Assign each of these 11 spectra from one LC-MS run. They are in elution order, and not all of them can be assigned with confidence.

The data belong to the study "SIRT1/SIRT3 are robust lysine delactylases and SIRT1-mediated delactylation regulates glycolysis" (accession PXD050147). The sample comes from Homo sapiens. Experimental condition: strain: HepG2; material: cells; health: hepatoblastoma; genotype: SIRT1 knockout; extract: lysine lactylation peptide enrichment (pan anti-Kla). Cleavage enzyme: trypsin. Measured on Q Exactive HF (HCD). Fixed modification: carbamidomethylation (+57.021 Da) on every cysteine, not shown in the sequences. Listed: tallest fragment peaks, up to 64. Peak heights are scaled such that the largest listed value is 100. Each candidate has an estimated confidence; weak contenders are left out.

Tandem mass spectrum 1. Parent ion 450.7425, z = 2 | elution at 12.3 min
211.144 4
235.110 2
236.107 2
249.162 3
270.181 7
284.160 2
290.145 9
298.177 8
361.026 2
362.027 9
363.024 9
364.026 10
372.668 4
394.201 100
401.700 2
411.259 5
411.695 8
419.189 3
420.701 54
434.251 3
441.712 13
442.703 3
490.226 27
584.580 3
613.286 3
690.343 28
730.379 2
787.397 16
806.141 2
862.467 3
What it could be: {"LPK[Lactyl]AEDR": "90%"}
Modified residues: lactylation on K3
Monoisotopic mass: 899.4712 Da
Precursor mass error: -0.9 ppm
Matched intensity: 61%
Interpreted peaks: 211.144 = b2; 270.181 = int PK[Lactyl]-CO; 290.145 = y2; 298.177 = int PK[Lactyl]; 394.201 = y6²⁺; 411.259 = b3; 419.189 = y3; 490.226 = y4; 613.286 = int PK[Lactyl]AED; 690.343 = y5; 787.397 = y6

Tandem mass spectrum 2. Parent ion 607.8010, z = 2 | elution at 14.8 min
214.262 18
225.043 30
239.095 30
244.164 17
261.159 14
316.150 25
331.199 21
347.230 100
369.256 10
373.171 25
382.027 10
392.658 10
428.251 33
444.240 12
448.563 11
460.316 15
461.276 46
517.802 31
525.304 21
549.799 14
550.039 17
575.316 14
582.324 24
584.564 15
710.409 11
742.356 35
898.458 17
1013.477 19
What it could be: {"K[Lactyl]DGVCGPPPSK with an M+1 precursor": "90%"}
Modified residues: lactylation on K1
Monoisotopic mass: 1212.5809 Da
Matched intensity: 31%
Interpreted peaks: 316.150 = b2; 331.199 = y3; 373.171 = b3; 428.251 = y4; 525.304 = y5; 582.324 = y6; 742.356 = y7; 1013.477 = y10

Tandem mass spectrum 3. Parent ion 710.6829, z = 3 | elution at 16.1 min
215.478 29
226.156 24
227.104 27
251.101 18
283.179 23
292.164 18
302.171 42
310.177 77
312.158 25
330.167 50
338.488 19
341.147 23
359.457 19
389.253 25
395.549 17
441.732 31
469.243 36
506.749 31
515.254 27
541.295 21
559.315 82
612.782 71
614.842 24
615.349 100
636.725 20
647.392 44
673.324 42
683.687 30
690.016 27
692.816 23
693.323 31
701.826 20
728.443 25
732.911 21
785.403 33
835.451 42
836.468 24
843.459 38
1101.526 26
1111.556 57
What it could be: {"K[Lactyl]ETKPEPM[Oxidation]EEDLPENKK": "60%", "KETK[Lactyl]PEPM[Oxidation]EEDLPENKK": "15%"}
Same sequence; the site is what is uncertain.
Interpreted peaks under the best match: 226.156 = int KP; 227.104 = int PE; 302.171 = a2; 312.158 = b2-H2O; 330.167 = b2; 341.147 = int PEN; 389.253 = y3; 441.732 = b7²⁺; 469.243 = int PENK; 515.254 = b8²⁺; 541.295 = b4-H2O; 559.315 = b4; 615.349 = y5; 673.324 = y11²⁺; 728.443 = y6; 785.403 = b6; 843.459 = y7; 1101.526 = y9

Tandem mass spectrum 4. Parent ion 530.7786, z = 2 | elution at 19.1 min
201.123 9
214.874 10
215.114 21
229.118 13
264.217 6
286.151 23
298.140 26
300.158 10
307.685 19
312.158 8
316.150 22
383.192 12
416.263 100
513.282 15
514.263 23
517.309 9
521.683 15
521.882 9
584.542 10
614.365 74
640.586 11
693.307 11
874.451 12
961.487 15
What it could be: {"VSEMPAAK[Lactyl]R": "90%"}
Modified residues: lactylation on K8
Monoisotopic mass: 1059.5383 Da
Precursor mass error: +4.1 ppm
Matched intensity: 36%
Interpreted peaks: 298.140 = b3-H2O; 307.685 = y5²⁺; 316.150 = b3; 517.309 = y4; 614.365 = y5; 874.451 = y7; 961.487 = y8

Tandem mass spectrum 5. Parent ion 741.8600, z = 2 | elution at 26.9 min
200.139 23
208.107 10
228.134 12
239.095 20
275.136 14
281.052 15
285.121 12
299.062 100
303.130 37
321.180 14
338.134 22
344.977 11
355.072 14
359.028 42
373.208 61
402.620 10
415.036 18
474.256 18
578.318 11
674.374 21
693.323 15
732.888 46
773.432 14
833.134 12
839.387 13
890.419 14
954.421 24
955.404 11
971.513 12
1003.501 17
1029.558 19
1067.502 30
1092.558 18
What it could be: {"STNILDNM[Oxidation]GK[Lactyl]SSK": "85%"}
Modified residues: oxidation on M8 and lactylation on K10
Monoisotopic mass: 1481.7032 Da
Precursor mass error: +1.5 ppm
Matched intensity: 26%
Interpreted peaks: 275.136 = a3; 285.121 = b3-H2O; 303.130 = b3; 321.180 = y3; 578.318 = y5; 839.387 = y7; 890.419 = y8-CH4SO; 954.421 = y8; 1003.501 = y9-CH4SO; 1067.502 = y9

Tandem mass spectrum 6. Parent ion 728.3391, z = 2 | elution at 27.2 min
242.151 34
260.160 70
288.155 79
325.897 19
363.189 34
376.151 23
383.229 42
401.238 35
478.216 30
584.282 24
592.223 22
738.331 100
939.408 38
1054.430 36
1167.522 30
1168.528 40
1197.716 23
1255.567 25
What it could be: {"K[Lactyl]SIDSNPYDTDK with an M+1 precursor": "90%"}
Modified residues: lactylation on K1
Monoisotopic mass: 1453.6573 Da
Matched intensity: 82%
Interpreted peaks: 260.160 = a2; 288.155 = b2; 363.189 = y3; 376.151 = int PYD; 383.229 = b3-H2O; 401.238 = b3; 478.216 = y4; 592.223 = int PYDTD; 738.331 = y6; 939.408 = y8; 1054.430 = y9; 1167.522 = y10; 1168.528 = y10+i

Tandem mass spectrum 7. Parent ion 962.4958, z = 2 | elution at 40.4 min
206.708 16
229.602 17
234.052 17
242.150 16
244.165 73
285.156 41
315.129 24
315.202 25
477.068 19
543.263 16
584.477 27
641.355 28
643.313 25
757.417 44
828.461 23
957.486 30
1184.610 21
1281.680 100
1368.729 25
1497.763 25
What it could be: {"AAVGQESPGGLEAGNAK[Lactyl]APK": "75%"}
Interpreted peaks: 242.150 = b3; 244.165 = y2; 285.156 = int VGQ; 315.129 = int GQE; 315.202 = y3; 641.355 = y13²⁺; 643.313 = b7; 757.417 = y7; 828.461 = y8; 957.486 = y9; 1184.610 = y12; 1281.680 = y13; 1368.729 = y14; 1497.763 = y15

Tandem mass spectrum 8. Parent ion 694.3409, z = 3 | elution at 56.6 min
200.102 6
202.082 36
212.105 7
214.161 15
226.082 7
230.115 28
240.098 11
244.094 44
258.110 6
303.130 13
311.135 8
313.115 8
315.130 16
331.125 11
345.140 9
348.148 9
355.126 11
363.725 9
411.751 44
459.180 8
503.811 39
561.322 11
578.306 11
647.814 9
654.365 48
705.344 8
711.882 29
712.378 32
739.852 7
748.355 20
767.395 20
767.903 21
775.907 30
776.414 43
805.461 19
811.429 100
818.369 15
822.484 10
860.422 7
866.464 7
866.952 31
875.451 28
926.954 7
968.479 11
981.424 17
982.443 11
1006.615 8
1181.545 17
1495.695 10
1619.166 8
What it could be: {"SGGEQAQDWDALPPK[Lactyl]RPR with an M+1 precursor": "90%"}
Modified residues: lactylation on K15
Monoisotopic mass: 2079.0134 Da
Matched intensity: 78%
Interpreted peaks: 200.102 = int QA; 202.082 = b3; 230.115 = int EQ-CO; 240.098 = int EQ-H2O; 244.094 = int QD; 258.110 = int EQ; 303.130 = a4; 313.115 = b4-H2O; 315.130 = int GEQ; 331.125 = b4; 411.751 = y6²⁺; 459.180 = b5; 503.811 = y8²⁺; 561.322 = y9²⁺; 654.365 = y10²⁺; 711.882 = y11²⁺; 712.378 = y11²⁺+i; 767.395 = y12-NH3²⁺; 767.903 = y12-NH3²⁺+i; 775.907 = y12²⁺; 776.414 = y12²⁺+i; 805.461 = y6-NH3; 811.429 = y13²⁺; 818.369 = b15-NH3²⁺; 822.484 = y6; 866.464 = y14-H2O²⁺; 866.952 = y14-NH3²⁺; 875.451 = y14²⁺; 968.479 = y16²⁺; 1006.615 = y8

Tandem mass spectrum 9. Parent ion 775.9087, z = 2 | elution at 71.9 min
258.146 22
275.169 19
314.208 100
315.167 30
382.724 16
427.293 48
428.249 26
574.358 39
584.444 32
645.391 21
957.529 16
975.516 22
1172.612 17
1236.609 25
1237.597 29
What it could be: {"IK[Lactyl]NM[Oxidation]GSWASLVQK with an M+1 precursor": "90%"}
Modified residues: lactylation on K2 and oxidation on M4
Monoisotopic mass: 1548.7970 Da
Matched intensity: 69%
Interpreted peaks: 258.146 = y2-NH3; 275.169 = y2; 314.208 = b2; 315.167 = int K[Lactyl]N; 428.249 = b3; 574.358 = y5; 645.391 = y6; 957.529 = y9-H2O; 975.516 = y9; 1236.609 = y11

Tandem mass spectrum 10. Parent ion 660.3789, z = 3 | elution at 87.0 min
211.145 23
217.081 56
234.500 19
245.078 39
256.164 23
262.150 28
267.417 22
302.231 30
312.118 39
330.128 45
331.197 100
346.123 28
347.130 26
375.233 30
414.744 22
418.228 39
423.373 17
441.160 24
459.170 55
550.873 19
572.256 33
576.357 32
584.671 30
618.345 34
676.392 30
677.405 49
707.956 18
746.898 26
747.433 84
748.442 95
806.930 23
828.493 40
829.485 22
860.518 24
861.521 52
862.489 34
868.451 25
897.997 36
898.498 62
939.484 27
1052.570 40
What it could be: {"LAALK[Lactyl]RPDDVPLSLSPSK": "40%"}
Interpreted peaks: 256.164 = b3; 330.128 = int DDV; 331.197 = y3; 414.744 = y8²⁺; 418.228 = y4; 618.345 = y6; 862.489 = y15²⁺; 897.997 = y16²⁺; 898.498 = y16²⁺+i; 1052.570 = b9

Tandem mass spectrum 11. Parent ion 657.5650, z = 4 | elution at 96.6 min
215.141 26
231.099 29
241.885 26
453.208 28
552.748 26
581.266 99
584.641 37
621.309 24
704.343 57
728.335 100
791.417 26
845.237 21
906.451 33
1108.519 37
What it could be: {"HTDVQFYTEVGEITTDLGK[Lactyl]HQH": "40%"}
Interpreted peaks: 231.099 = int TE; 453.208 = b4; 581.266 = b5; 621.309 = y4; 704.343 = y12²⁺; 728.335 = b6; 791.417 = y6; 906.451 = y7; 1108.519 = y9